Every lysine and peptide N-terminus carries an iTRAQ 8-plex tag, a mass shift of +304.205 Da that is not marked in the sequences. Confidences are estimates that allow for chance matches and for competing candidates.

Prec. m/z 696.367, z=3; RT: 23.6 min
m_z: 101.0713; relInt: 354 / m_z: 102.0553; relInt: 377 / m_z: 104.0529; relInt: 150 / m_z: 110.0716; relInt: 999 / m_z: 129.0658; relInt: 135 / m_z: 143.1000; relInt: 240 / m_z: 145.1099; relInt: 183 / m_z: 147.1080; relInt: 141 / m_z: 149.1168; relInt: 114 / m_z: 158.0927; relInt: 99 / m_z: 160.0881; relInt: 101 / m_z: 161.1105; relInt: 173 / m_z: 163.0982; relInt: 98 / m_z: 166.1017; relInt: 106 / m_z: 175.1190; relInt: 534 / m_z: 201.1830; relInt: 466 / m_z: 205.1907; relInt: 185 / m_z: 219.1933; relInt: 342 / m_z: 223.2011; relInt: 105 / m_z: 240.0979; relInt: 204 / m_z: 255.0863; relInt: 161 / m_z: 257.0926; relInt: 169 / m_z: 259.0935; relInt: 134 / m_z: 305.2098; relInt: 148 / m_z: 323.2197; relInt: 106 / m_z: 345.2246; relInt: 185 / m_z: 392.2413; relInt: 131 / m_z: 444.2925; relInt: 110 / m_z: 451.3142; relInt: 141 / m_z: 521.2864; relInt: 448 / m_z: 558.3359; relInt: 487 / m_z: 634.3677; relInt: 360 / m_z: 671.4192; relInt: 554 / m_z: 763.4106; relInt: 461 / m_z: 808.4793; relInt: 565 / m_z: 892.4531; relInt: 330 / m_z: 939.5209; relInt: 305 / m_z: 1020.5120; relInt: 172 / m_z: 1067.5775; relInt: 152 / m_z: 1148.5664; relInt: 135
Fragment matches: 175.12 is y1, 345.22 is y3, 444.29 is y4, 558.34 is y5, 671.42 is y6, 808.48 is y7, 939.52 is y8, 1067.58 is y9, 392.24 is b1, 521.29 is b2, 634.37 is b3, 763.41 is b4, 892.45 is b5, 1020.51 is b6, 1148.57 is b7, 158.09 is y1-17, 259.09 is internal EE, 101.07 is imm(Q), 102.06 is imm(E), 104.05 is imm(M), 110.07 is imm(H), 305.21 is cleaved tag
Peptide matches:
* SELEEQQMHLNVGLR 99%
Monoisotopic mass: 2086.0784 Da
Backbone bonds with an ion: 13 of 14
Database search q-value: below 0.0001
Organism: Acanthochromis polyacanthus

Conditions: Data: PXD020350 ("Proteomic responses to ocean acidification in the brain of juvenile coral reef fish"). This sample is of Acanthochromis polyacanthus origin. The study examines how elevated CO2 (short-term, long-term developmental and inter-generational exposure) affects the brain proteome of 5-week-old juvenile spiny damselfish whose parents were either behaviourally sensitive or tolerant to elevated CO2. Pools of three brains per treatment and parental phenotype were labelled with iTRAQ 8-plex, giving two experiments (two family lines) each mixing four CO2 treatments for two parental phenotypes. Experimental condition: material: whole brain; time: juvenile, 5 weeks old; extract: protein, tryptic peptides, SCX fractionated; mixed channels: control and elevated CO2 (short-term, long-term, inter-generational) for sensitive and tolerant parental phenotypes. The enzyme used for digestion was trypsin. Instrument: Q Exactive HF.